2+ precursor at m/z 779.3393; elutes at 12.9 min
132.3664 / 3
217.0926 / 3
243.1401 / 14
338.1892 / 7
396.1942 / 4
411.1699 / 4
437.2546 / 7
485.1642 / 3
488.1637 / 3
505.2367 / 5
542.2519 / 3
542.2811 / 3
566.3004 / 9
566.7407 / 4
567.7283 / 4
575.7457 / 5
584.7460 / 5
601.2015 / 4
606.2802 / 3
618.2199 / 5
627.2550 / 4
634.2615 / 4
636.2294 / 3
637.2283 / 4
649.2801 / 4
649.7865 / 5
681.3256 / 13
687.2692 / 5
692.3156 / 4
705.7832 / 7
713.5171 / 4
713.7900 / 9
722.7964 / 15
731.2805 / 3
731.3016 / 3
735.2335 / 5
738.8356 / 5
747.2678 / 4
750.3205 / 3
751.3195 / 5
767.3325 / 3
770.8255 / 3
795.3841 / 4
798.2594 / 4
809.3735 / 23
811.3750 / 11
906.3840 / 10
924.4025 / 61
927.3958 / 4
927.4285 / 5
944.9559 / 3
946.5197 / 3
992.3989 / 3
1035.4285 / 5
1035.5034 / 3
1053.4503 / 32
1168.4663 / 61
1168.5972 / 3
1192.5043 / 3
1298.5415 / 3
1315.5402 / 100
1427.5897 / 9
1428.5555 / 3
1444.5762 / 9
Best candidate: IEFDEDQDEVYR, confident
Elemental formula: C67H96N16O27 | Theoretical neutral mass: 1556.6631 Da | Mass error: +0.6 ppm | Backbone bonds with an ion: 9 of 11 | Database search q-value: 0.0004 | Observed mass: 1556.664 Da | Order not shown by the fragments: V10-R12
Identified fragments:
ion	m/z
y10+	1315.5402
y9+	1168.4663
y7+	924.4025
y8+	1053.4503
y6+	809.3735
y11++	722.7964
y5+	681.3256
y7-H2O+	906.3840
y4+	566.3004
y11+	1444.5762
y11-H2O++	713.7900
y3+	437.2546
b4+	505.2367
y10-H2O++ isotope	649.7865
y9-H2O++	575.7457
y8-H2O+	1035.4285
y9++	584.7460
b5+	634.2615
y6-H2O++	396.1942
y10-H2O++	649.2801
p-NH3++	770.8255
b6-H2O+	731.2805
a5+	606.2802
b8+	992.3989
int(DEDQ)	488.1637
y10-NH3+	1298.5415

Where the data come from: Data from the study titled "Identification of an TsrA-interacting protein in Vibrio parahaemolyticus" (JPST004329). Sample details: organism: Vibrio parahaemolyticus; strain: RIMD2210633. The peptides result from digestion with trypsin.